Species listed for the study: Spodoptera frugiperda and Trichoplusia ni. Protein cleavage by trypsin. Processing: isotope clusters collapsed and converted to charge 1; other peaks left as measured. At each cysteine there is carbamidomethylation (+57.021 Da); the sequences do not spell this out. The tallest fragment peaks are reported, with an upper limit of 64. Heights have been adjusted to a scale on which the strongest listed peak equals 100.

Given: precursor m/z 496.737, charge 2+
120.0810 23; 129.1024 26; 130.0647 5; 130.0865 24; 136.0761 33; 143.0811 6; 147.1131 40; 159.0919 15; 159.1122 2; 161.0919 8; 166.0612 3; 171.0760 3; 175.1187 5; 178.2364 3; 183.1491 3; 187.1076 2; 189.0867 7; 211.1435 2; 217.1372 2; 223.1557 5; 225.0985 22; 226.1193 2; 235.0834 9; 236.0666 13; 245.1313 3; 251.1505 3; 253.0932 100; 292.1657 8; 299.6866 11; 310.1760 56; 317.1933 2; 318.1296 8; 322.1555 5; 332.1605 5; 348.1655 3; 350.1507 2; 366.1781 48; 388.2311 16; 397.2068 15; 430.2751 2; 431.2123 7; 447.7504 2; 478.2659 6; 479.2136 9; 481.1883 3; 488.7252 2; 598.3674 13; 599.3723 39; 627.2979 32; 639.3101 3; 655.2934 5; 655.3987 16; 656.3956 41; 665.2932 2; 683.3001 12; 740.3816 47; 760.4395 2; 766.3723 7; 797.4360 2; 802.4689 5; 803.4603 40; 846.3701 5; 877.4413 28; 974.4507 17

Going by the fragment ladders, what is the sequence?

The precursor ion (m/z 496.737, charge 2+) has a neutral mass of 991.459 Da.

The y series is read from the C-terminus and starts from water plus a proton (19.018):
y1 147.1131: +128.0953 = K
y2 310.1760: +163.0629 = Y
y4 627.2979: +317.1219 = tentatively M + W, order unknown
y5 740.3816: +113.0837 = L/I
y6 877.4413: +137.0597 = H
Going from the last y ion to the whole peptide (MH+): 115.03 = D

b ladder (N-terminus first), start = proton (1.007):
b2 253.0932: +252.0859 = tentatively D + H, order unknown
b3 366.1781: +113.0849 = L/I
b5 683.3001: +317.1220 = tentatively M + W, order unknown
b6 846.3701: +163.0700 = Y
End of the b ladder to MH+ - H2O: 128.09 = K

That gives DHL[317.1220]YK; these steps do not settle the rest. Leu and Ile weigh the same, so both are written L.

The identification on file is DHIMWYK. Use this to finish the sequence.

317.1220 Da is MW, whose residues add up to 317.120.
Peptide mass: 991.459 Da (calculated).

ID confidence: 99%
Annotated peaks: b2 (253.09), y2 (310.18), b3 (366.18), y5 (740.38), y1 (147.11), immonium Y (136.08), y4 (627.30), y6 (877.44), y1-H2O (129.10), y1-NH3 (130.09), a2 (225.10), immonium W (159.09), b5 (683.30), b2-H2O (235.08), b4-H2O (479.21), y2-H2O (292.17), internal MW (318.13), internal IMW (431.21), internal WY-CO (322.16), b6 (846.37), internal HI-CO (223.16), internal MWY (481.19), internal IM (245.13), b3-H2O (348.17), internal HI (251.15), b5-H2O (665.29), internal WY (350.15), internal IM-CO (217.14)